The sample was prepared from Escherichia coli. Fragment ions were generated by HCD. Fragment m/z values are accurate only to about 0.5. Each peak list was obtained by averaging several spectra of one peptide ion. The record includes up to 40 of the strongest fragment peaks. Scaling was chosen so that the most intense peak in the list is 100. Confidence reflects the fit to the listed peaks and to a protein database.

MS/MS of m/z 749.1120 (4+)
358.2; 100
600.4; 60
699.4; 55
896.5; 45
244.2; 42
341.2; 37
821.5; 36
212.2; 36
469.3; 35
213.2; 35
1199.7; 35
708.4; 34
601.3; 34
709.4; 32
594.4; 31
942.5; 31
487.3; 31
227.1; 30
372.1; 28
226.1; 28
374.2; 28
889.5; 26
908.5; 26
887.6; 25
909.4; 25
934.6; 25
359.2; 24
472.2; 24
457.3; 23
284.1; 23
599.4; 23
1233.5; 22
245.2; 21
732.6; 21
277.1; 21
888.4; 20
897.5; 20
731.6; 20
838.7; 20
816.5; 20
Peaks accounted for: 358.2 y(3) +PNK; 487.3 y(4) +E; 600.4 y(5) +I; 699.4 y(6) +V; 942.5 y(8) +NE; 821.5 y(21) 3+; 374.2 b(3) +FPE; 1233.5 b(11); 838.7 b(15) 2+; 896.5 b(16) 2+ +D; 341.2 y(3)-NH3; 469.3 y(4)-H2O; 227.1 b(2)-H2O; 887.6 b(16)-H2O 2+; 244.2 y(4) 2+ or y(2)-NH3; 359.2 y(3) 13C
Assignment: FPEGTSEEQIDKTVDDFINEVIEPNK
Confidence in the match: almost certain, 99%
Competing matches: none
Molecular formula: C131H201N31O49 | Calculated mass: 2992.4189 Da | Matched intensity: 50% | Bond coverage: 10 of 25 | Species: Escherichia coli | Residues the ladder does not order: F1-E3, G4-T5, S6-D11, K12-D15, F17-I18, N19-E20, P24-K26